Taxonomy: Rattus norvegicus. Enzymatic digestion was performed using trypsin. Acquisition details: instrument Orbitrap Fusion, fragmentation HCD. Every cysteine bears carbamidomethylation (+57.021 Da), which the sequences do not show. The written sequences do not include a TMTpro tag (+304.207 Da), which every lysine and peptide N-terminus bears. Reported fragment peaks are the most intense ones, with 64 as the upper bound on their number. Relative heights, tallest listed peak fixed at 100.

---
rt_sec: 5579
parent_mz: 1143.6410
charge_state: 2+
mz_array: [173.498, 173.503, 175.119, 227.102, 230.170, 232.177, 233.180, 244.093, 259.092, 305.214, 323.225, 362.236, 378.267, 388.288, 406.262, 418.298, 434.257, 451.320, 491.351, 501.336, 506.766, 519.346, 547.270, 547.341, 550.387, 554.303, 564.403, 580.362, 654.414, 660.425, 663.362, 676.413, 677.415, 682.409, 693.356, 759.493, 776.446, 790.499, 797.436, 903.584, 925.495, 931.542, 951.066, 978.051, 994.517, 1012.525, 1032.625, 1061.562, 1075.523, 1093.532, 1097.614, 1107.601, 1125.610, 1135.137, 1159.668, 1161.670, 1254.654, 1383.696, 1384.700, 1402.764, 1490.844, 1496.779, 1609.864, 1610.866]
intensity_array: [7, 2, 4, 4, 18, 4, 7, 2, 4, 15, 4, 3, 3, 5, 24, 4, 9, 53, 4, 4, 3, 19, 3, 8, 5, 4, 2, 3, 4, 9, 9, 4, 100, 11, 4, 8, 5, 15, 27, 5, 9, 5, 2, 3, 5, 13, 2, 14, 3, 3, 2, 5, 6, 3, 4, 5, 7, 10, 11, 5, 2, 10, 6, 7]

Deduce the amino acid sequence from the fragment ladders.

Neutral precursor mass: 2285.267 Da, from m/z 1143.6410 at charge 2+.

y series, reading in from the C-terminus, initial value water plus a proton (19.018):
y1 451.320: +432.302 = K(+304.21)
y2 580.362: +129.042 = E
y3 677.415: +97.053 = P
y4 790.499: +113.084 = L/I
y5 903.584: +113.085 = L/I
y6 1032.625: +129.041 = E
y7 1161.670: +129.045 = E
Last y -> MH+ (whole peptide): 1124.60 = a gap, not read here

b ions: N-terminus first, starting mass one proton (1.007):
b1 406.262: +405.255 = T with the terminal +304.21
b2 519.346: +113.084 = L/I
b3 682.409: +163.063 = Y
b4 797.436: +115.027 = D
b5 925.495: +128.059 = Q
b6 1012.525: +87.030 = S
b7 1125.610: +113.085 = L/I
b8 1254.654: +129.044 = E
b9 1383.696: +129.042 = E
b10 1496.779: +113.083 = L/I
b11 1609.864: +113.085 = L/I
From the last b ion up to MH+ less water: 658.40 = a gap, not read here

TIYDQSIEELLPEK matches; calculated mass 2285.265 Da. The mass differences alone cannot distinguish L from I.

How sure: 0.99
Matched peaks: {"451.320": "y1", "580.362": "y2", "677.415": "y3", "790.499": "y4", "903.584": "y5", "1032.625": "y6", "1161.670": "y7", "406.262": "b1", "519.346": "b2", "682.409": "b3", "797.436": "b4", "925.495": "b5", "1012.525": "b6", "1125.610": "b7", "1254.654": "b8", "1383.696": "b9", "1496.779": "b10", "1609.864": "b11", "501.336": "b2-H2O", "994.517": "b6-H2O", "1107.601": "b7-H2O", "378.267": "a1", "491.351": "a2", "654.414": "a3", "1097.614": "a7", "227.102": "internal-PE", "244.093": "internal-DQ", "259.092": "internal-EE", "305.214": "cleaved tag", "1384.700": "b9 iso1", "1610.866": "b11 iso1"}